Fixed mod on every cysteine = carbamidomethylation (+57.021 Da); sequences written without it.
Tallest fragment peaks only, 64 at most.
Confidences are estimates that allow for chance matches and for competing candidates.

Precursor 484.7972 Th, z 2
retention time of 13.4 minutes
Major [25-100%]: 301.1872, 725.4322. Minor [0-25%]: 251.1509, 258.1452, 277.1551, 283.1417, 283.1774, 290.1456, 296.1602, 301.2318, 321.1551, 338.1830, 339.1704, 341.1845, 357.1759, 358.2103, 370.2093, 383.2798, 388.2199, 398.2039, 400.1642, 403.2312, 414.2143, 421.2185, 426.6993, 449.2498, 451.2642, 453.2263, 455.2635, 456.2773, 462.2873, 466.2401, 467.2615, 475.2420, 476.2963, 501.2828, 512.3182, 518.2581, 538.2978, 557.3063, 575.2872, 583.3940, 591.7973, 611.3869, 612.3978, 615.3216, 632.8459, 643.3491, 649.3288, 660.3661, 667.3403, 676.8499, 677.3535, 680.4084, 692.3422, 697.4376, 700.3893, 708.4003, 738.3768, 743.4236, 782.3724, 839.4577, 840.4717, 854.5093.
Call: RILEVNPK (prob. 95%)
Elemental formula: C43H77N13O12 | Calculated mass: 967.5815 Da | Share of listed intensity explained: 18% | Protein's organism: Myxococcus xanthus | Order not shown by the fragments: R1-L3, P7-K8
Labelled peaks: 725.4322 b6, 512.3182 b4, 611.3869 b5, 697.4376 a6, 403.2312 b7-NH3^2, 341.1845 y3-NH3, 708.4003 b6-NH3, 358.2103 y3, 583.3940 a5, 383.2798 b3

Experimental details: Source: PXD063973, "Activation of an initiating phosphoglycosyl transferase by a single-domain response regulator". Source species: Myxococcus xanthus DK 1622. Sample conditions: strain: DK1622 background; material: cells. Enzymatic digestion was performed using trypsin. Tandem mass spectra were obtained on Orbitrap Exploris 480 by means of HCD fragmentation.